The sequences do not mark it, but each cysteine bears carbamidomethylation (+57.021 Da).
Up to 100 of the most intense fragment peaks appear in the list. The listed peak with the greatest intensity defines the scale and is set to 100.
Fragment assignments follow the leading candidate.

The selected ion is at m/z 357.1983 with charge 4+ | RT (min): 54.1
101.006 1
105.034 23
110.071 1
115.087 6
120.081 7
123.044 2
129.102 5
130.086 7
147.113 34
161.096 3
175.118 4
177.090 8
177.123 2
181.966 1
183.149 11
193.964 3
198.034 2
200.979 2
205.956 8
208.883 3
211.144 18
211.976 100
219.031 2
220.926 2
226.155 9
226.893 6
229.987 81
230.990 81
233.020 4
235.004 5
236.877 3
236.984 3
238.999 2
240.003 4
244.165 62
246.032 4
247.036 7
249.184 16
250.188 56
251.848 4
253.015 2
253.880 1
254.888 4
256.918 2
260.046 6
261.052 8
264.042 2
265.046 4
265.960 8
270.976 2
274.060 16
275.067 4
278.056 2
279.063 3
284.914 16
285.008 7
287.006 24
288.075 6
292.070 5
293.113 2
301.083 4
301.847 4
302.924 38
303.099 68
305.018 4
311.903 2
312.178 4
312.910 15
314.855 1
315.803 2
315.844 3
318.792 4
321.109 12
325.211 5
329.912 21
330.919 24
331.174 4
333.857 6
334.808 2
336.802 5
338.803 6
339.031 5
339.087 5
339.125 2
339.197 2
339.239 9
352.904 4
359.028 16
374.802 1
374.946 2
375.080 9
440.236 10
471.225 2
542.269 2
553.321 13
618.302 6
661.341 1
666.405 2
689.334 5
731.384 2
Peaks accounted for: 110.071 imm H; 115.087 a(2); 120.081 imm F; 175.118 y(1); 312.178 y(2); 440.236 y(3); 553.321 y(4); 666.405 y(5)
Peptide: AAARENFLIQHR
Probability correct: 90%
Not ruled out: none
Mods: none
Calculated monoisotopic mass: 1424.7637 Da
Intensity explained: 4%
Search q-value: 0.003
Observed mass: 1424.764 Da
Residues whose order the peaks leave open: A1-F7

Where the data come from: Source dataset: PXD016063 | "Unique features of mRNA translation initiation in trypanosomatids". Organisms in this study: Leishmania tarentolae and Trypanosoma cruzi strain CL Brener. The digest was prepared with trypsin. The data come from Q Exactive.